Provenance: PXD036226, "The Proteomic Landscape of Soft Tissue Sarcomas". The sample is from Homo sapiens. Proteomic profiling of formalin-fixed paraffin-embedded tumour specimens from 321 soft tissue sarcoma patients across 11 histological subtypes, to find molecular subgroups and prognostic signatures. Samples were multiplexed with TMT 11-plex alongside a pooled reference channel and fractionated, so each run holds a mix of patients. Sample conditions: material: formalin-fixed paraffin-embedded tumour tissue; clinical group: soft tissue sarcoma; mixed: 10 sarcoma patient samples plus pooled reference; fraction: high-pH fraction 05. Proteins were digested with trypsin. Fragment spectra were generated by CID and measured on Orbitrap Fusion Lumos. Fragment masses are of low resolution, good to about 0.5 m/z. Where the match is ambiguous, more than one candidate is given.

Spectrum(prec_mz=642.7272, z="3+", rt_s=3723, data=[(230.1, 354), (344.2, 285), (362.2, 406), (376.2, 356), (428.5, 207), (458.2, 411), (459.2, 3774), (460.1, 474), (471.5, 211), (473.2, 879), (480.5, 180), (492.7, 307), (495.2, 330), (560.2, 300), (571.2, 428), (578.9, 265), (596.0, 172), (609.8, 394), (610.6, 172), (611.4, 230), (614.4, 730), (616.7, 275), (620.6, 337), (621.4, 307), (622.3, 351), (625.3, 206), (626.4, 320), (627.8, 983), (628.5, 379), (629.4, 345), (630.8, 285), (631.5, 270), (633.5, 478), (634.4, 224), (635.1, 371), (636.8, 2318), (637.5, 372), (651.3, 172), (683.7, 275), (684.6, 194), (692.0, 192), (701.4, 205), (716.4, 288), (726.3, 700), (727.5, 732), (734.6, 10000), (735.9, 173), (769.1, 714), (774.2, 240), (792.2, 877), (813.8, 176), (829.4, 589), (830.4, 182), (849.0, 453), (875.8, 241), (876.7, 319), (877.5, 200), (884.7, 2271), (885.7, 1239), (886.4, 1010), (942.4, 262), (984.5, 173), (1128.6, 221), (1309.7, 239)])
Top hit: [TMT6plex]-NN[Deamidated]TVGLIQLNRPK[TMT6plex]
Match confidence: very high, 98%
Not ruled out: none close
Molecular formula: C79[13C]8H150N22[15N]2O24; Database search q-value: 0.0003; From protein: Enoyl-CoA hydratase, mitochondrial (ECHS1, P30084); Taxon: Homo sapiens; Neutral mass: 1925.160 Da; Order not shown by the fragments: V4-G5, Q8-R11
Interpreted peaks:
y11 2+: 734.6
b2: 459.2
prec-H2O 3+: 636.8
y2: 473.2
y12 2+: 792.2
b11 2+: 727.5
b6: 829.4
b2 iso1: 460.1
y1: 376.2
y6 2+: 492.7
b3: 560.2
b5: 716.4
b1: 344.2
b7: 942.4
y3-H2O: 611.4
b6 iso1: 830.4
y6: 984.5